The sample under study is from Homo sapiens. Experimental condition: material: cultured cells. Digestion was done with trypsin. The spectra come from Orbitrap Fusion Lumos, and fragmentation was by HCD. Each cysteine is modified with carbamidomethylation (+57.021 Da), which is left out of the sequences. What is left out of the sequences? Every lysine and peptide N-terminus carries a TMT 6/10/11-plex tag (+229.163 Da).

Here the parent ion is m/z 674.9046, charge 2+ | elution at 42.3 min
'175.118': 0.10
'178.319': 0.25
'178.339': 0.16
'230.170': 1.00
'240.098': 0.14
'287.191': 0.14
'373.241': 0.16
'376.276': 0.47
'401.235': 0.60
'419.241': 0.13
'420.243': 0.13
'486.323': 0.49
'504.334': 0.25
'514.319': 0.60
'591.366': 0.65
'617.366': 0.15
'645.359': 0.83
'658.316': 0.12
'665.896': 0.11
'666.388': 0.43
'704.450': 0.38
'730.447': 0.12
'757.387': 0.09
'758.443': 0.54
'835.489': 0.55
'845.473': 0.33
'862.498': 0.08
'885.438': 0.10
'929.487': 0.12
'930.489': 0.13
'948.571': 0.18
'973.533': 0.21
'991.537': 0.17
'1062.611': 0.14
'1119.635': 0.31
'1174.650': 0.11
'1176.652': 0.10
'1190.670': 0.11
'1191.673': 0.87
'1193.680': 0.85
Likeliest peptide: GNIMLSQK (near certain)
PTMs: only the fixed ones
Molecular formula: C53[13C]8H107N13[15N]2O16S
Monoisotopic mass: 1347.7950 Da
Precursor mass error: -0.3 ppm
Explained intensity: 67%
Cleavages seen: 7 of 7
Precursor neutral mass: 1347.795 Da
What each peak is: 230.170: cleaved tag; 287.191: b1; 373.241: a2; 376.276: y1; 401.235: b2; 486.323: a3; 504.334: y2; 514.319: b3; 591.366: y3; 617.366: a4; 645.359: b4; 665.896: prec-H2O++; 666.388: prec-NH3++; 704.450: y4; 730.447: a5; 758.443: b5; 835.489: y5; 845.473: b6; 948.571: y6; 973.533: b7; 1062.611: y7